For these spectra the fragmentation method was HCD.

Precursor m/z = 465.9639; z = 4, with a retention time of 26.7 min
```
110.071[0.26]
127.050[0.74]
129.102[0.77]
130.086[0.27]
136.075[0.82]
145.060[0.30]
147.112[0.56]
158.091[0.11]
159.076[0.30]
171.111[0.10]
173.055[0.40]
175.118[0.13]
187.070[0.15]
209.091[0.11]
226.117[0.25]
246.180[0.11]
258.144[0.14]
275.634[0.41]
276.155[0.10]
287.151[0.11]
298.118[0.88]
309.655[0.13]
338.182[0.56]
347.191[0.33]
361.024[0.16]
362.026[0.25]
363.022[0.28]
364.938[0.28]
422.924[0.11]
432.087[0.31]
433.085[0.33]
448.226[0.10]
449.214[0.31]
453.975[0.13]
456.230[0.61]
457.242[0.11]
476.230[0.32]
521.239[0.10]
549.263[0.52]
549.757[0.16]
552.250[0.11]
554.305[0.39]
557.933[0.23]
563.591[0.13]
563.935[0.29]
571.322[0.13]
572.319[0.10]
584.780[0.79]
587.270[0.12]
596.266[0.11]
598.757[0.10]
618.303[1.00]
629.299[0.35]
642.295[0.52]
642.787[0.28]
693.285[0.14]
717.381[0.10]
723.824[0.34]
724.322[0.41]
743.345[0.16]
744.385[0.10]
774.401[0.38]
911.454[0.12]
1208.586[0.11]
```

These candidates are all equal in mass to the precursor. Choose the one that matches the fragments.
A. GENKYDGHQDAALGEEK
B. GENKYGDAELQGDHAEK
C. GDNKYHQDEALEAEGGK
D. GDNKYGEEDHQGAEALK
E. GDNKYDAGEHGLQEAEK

The peptide is GDNKYDAGEHGLQEAEK (E). Matched fragment ions of the b and y series: 5 for A, 5 for B, 6 for C, 6 for D and 14 for E.

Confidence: secure
Labelled peaks:
  147.11 y(1)+
  276.16 y(2)+
  347.19 y(3)+
  476.23 y(4)+
  717.38 y(6)+
  774.40 y(7)+
  911.45 y(8)+
  456.23 y(8)++
  549.26 y(10)++
  584.78 y(11)++
  642.30 y(12)++
  723.82 y(13)++
  173.06 b(2)+
  693.29 b(6)+
  129.10 y(1)-H2O+
  130.09 y(1)-NH3+
  258.14 y(2)-H2O+
  587.27 y(5)-NH3+
  145.06 a(2)+
  110.07 H immonium
  136.08 Y immonium
  724.32 y(13)++ iso1